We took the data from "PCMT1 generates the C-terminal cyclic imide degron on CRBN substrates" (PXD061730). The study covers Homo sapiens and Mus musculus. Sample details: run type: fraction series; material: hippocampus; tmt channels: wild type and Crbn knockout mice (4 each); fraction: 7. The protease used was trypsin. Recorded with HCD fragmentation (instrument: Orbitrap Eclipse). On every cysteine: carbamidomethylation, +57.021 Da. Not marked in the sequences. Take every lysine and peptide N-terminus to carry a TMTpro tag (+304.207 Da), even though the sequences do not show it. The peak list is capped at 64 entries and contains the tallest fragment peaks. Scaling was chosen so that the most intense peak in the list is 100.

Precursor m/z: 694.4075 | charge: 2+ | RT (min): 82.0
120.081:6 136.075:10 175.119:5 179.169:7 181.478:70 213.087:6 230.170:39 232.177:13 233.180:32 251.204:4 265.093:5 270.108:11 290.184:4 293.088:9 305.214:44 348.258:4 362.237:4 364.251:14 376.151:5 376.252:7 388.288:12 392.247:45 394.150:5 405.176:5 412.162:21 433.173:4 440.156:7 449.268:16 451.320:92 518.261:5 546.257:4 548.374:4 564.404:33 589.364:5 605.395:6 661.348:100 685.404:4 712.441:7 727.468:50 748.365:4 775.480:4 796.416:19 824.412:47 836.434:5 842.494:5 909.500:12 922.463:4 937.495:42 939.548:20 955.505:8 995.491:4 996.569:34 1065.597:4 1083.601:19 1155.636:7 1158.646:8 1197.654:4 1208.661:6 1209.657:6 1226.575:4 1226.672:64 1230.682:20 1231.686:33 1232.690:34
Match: SGPDYLK, probability 0.99
PTMs: only the fixed ones
Calculated mass: 1386.8004 Da
Intensity explained: 54%
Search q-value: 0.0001
Protein: Intermembrane lipid transfer protein VPS13C (Vps13c, Q8BX70)
Taxon: Mus musculus
Stretches of unproven order: none
Assigned peaks: 451.32 (y(1)), 564.40 (y(2)), 727.47 (y(3)), 842.49 (y(4)), 939.55 (y(5)), 996.57 (y(6)), 392.25 (b(1)), 449.27 (b(2)), 661.35 (b(4)), 824.41 (b(5)), 937.50 (b(6)), 364.25 (a(1)), 796.42 (a(5)), 909.50 (a(6)), 685.40 (p-H2O++), 213.09 (int PD), 270.11 (int GPD), 376.15 (int PDY), 433.17 (int GPDY), 136.08 (immonium Y), 305.21 (cleaved tag)